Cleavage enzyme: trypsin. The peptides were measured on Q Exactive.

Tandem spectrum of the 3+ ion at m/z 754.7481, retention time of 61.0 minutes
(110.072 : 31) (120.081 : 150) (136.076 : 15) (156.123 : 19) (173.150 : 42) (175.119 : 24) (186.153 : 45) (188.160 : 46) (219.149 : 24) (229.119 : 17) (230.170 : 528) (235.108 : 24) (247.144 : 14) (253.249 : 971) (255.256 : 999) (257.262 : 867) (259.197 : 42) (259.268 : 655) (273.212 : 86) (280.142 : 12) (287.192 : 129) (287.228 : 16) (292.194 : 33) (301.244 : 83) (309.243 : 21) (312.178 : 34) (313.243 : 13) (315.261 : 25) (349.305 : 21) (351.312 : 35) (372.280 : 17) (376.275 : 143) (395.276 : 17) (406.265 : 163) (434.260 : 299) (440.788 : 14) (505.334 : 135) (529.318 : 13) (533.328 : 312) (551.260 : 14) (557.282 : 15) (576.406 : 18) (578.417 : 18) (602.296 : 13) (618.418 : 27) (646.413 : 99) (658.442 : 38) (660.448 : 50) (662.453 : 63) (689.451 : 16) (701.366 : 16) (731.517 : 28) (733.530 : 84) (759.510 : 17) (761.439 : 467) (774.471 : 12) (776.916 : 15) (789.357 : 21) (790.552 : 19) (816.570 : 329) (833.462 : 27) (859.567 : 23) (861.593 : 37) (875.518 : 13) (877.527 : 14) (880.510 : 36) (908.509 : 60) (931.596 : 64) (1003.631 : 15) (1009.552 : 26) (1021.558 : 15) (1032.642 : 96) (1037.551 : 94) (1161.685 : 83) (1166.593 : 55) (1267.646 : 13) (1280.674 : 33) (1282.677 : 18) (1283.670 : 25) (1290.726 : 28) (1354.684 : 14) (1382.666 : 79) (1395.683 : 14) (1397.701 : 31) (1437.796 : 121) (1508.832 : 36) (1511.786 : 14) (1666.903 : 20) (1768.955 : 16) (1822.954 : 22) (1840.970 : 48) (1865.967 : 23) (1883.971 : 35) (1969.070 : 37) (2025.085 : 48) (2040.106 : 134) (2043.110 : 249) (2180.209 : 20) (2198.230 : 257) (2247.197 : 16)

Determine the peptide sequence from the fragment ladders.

The precursor at m/z 754.7481, charge 3+, has a neutral mass of 2261.222 Da.

Stepping through the b ions from the N-terminus, beginning from a proton (1.007):
b1 287.192: +286.185 = G with the terminal +229.16
b2 434.260: +147.068 = F
b3 533.328: +99.068 = V
b4 646.413: +113.085 = L/I
b5 761.439: +115.026 = D
b6 908.509: +147.070 = F
b7 1037.551: +129.042 = E
b8 1166.593: +129.042 = E
b9 1267.646: +101.053 = T
b10 1382.666: +115.020 = D
Subtract the last b ion from the whole peptide (MH+, less water): 861.55 = a stretch that the mass alone does not identify

These steps get as far as [+229.1629]-GFVLDFEETD<861.55>, leaving the gaps open. L is written for L/I.

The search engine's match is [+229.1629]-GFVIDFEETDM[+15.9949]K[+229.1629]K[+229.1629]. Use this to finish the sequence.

861.55 Da is M[+15.9949]K[+229.1629]K[+229.1629], whose residues add up to 861.551.
The peptide's calculated mass is 2261.222 Da.

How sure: 0.99
Explained peaks: Imm-F 120.081 | cleaved tag 230.170 | a1 259.197 | b1 287.192 | y1 376.275 | a2 406.265 | b2 434.260 | y3++ 440.788 | a3 505.334 | b3 533.328 | a4 618.418 | b4 646.413 | y2 733.530 | b5 761.439 | y3-CH4SO 816.570 | a6 880.510 | b6 908.509 | y4-CH4SO 931.596 | a7 1009.552 | y5-CH4SO 1032.642 | b7 1037.551 | y6-CH4SO 1161.685 | b8 1166.593 | b9 1267.646 | y7-CH4SO 1290.726 | b10 1382.666 | y8-CH4SO 1437.796 | b12-CH4SO 1822.954